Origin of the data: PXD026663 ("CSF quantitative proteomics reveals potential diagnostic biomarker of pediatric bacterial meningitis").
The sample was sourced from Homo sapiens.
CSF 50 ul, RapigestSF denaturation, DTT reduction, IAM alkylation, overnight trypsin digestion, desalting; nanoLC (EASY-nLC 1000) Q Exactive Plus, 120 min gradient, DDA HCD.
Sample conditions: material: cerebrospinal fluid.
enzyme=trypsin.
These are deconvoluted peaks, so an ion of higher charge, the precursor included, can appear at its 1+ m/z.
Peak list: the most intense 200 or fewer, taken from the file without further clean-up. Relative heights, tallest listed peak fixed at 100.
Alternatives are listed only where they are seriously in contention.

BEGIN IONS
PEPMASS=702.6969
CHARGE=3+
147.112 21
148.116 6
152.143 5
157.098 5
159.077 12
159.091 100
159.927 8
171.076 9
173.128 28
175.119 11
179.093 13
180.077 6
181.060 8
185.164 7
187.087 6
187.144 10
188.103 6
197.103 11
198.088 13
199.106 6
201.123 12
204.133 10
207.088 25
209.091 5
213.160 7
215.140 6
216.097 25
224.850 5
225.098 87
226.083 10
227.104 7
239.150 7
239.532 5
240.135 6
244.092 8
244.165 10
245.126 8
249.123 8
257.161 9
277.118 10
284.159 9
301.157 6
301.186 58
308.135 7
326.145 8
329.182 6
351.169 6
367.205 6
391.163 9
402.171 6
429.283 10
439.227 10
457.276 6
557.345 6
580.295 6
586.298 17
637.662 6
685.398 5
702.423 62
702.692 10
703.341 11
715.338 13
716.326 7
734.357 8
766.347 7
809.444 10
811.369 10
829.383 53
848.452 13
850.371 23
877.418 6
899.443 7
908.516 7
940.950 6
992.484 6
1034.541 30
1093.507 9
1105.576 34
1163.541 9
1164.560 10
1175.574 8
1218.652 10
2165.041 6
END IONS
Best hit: ASQSINTWLAWYQQKPGK - 99%
PTMs: none
Theoretical neutral mass: 2105.0694 Da
Mass error: -0.3 ppm
Share of listed intensity explained: 30%
Protein's organism: Homo sapiens
Neutral mass: 2105.069 Da
Order not fixed by the main ion series: A1-S2, Q3-W8
Identified fragments: 147.112 = y(1); 148.116 = y(1) 13C; 159.077 = b(2); 159.091 = Imm-W; 204.133 = y(2); 284.159 = y(3)-NH3; 301.186 = y(3); 329.182 = QSI internal; 429.283 = y(4); 557.345 = y(5); 685.398 = y(6); 702.692 = parent(3+); 848.452 = y(7); 1034.541 = y(8); 1105.576 = y(9); 1218.652 = y(10)